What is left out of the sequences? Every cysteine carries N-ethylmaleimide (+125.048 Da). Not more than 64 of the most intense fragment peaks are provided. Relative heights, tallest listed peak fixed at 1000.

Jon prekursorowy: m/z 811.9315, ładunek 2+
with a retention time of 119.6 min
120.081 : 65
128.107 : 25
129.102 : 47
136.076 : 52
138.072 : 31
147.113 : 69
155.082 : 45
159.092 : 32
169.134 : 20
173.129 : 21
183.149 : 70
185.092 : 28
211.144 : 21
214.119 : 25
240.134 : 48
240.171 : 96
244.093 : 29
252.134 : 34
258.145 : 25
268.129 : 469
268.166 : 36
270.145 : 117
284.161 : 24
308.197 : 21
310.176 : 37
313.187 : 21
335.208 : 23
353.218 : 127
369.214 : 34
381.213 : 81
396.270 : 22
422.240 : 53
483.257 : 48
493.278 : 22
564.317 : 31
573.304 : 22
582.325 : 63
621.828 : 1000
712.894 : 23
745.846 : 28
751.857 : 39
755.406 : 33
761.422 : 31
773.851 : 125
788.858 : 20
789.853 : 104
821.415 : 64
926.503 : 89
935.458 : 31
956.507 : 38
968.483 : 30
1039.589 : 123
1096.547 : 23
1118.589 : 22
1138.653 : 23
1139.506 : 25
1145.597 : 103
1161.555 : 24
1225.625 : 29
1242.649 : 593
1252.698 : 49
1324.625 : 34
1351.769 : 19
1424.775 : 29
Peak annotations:
- y1, 147.11
- y3, 422.24
- y4, 493.28
- y5, 564.32
- y7, 821.42
- y8, 935.46
- y10, 1145.60
- y10++, 573.30
- y11, 1242.65
- y11++, 621.83
- y14++, 755.41
- b3, 268.13
- b4, 381.21
- y1-H2O, 129.10
- y2-NH3, 258.15
- y11-NH3, 1225.63
- a3, 240.13
- a4, 353.22
- internal-GP, 155.08
- internal-PL-CO, 183.15
- internal-PL, 211.14
- internal-GPL, 268.17
- internal-PLP, 308.20
- imm F, 120.08
What it could be:
#1 [+42.0106]-AGPLPPLNQEAAFQK	almost certain
Theoretical neutral mass: 1621.8464 Da
Mass error: +1.3 ppm
Explained intensity: 65%
Precursor neutral mass: 1621.848 Da

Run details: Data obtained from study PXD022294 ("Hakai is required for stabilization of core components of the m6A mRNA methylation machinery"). Material from Drosophila melanogaster was analysed. Sample conditions: strain: S2R+; material: cells; silac mix: Hakai knockdown (heavy) vs lacZ control knockdown (light), forward. Protease: trypsin. Mass spectrometer Q Exactive Plus, fragmentation HCD.